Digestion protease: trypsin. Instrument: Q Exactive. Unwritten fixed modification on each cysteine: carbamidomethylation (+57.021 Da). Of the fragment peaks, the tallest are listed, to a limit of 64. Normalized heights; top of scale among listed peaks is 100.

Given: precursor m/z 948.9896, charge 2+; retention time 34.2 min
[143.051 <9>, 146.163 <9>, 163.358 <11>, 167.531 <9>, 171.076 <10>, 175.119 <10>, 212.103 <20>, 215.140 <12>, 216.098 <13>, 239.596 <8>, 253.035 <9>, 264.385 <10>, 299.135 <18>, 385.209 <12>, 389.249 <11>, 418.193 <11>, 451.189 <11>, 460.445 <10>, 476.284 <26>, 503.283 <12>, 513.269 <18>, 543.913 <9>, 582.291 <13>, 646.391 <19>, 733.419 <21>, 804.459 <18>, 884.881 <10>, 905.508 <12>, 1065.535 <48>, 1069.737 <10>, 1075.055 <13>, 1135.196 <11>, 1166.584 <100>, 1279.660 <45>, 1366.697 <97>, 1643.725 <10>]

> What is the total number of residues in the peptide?
Length: 18 residues.

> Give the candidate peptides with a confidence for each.
* TSQTLSLTCTASGLSLTR (prob. 99%)

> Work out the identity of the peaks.
171.08: b2-H2O+
175.12: y1+
215.14: internal TL
216.10: internal SQ
299.14: b3-H2O+
389.25: y3+
418.19: b4+
476.28: y4+
513.27: b5-H2O+
646.39: y6+
733.42: y7+
804.46: y8+
905.51: y9+
1065.54: y10+
1166.58: y11+
1279.66: y12+
1366.70: y13+

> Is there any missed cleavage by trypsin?
The peptide contains none.

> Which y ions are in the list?
y1, y3, y4, y6, y7, y8, y9, y10, y11, y12 and y13.